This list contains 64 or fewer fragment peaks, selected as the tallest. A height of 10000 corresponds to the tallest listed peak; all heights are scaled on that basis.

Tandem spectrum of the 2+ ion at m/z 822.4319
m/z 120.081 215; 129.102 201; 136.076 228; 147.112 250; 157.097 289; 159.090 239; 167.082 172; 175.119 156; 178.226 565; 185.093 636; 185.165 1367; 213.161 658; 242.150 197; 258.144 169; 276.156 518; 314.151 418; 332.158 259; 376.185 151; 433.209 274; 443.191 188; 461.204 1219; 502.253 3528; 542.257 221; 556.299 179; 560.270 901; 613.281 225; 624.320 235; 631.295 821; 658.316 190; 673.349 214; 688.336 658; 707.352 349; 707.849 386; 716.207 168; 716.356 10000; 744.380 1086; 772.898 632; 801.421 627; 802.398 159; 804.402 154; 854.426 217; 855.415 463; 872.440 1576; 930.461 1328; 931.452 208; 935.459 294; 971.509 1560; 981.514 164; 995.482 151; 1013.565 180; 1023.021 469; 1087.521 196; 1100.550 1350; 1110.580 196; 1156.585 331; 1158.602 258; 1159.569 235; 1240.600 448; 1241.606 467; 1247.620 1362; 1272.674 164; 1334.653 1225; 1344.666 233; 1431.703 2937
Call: VLPSFEVQLEPEEK
Assignment confidence: 99%
Competing matches: none
Calculated mass: 1642.8454 Da | Intensity explained: 79% | Backbone bonds with an ion: 12 of 13 | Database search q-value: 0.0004 | From protein: Complement C3 (C3, Q2UVX4) | Protein positions: 227-240 | Species: Bos taurus | Precursor neutral mass: 1642.849 Da | Residues the ladder does not order: P11-E12
Marked peaks: {"147.112": "y1", "276.156": "y2", "502.253": "y4", "631.295": "y5", "744.380": "y6", "872.440": "y7", "971.509": "y8", "1100.550": "y9", "1247.620": "y10", "624.320": "y10++", "1334.653": "y11", "1431.703": "y12", "716.356": "y12++", "772.898": "y13++", "213.161": "b2", "1013.565": "b9", "129.102": "y1-H2O", "258.144": "y2-H2O", "613.281": "y5-H2O", "854.426": "y7-H2O", "855.415": "y7-NH3", "707.352": "y12-H2O++", "707.849": "y12-NH3++", "185.165": "a2", "157.097": "internal-PS-CO", "167.082": "internal-PS-H2O", "185.093": "internal-PS", "242.150": "internal-QL", "376.185": "internal-FEV", "461.204": "internal-PSFE", "560.270": "internal-PSFEV", "688.336": "internal-PSFEVQ", "120.081": "Imm-F"}

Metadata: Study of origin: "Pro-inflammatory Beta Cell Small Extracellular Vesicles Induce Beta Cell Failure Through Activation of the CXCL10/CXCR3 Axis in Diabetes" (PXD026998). Sampled organism(s): Mus musculus. Proteolytic enzyme: trypsin. Acquisition: HCD on Orbitrap Fusion Lumos.